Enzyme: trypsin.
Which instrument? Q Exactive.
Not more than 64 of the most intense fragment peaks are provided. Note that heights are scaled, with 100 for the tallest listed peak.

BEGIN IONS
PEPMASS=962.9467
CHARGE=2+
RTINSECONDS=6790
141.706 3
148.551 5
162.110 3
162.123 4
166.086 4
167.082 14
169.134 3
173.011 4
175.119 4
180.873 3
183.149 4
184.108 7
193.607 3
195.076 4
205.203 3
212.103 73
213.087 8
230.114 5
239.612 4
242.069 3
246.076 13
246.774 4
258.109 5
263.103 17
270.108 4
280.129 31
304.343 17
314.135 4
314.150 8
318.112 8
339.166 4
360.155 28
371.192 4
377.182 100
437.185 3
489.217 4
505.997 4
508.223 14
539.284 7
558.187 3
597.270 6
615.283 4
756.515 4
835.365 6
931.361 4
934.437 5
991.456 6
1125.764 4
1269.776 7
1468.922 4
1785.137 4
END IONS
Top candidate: AMDFLQEVGPDTLMPNF
Match confidence: 0.99
Modifications: none
Elemental formula: C86H129N19O27S2
Intensity explained: 66%
Bond coverage: 8 of 16
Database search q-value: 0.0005
Order not fixed by the main ion series: A1-D3, F4-E7, P10-L13
Ion assignments:
* 166.086 = y1
* 184.108 = int. PN-CO
* 212.103 = int. PN
* 213.087 = int. PD
* 230.114 = int. QE-CO
* 258.109 = int. QE
* 263.103 = y2-NH3
* 270.108 = int. GPD
* 280.129 = y2
* 314.135 = int. PDT
* 318.112 = b3
* 360.155 = y3-NH3
* 371.192 = int. LQE
* 377.182 = y3
* 508.223 = y4
* 835.365 = b7
* 934.437 = b8
* 991.456 = b9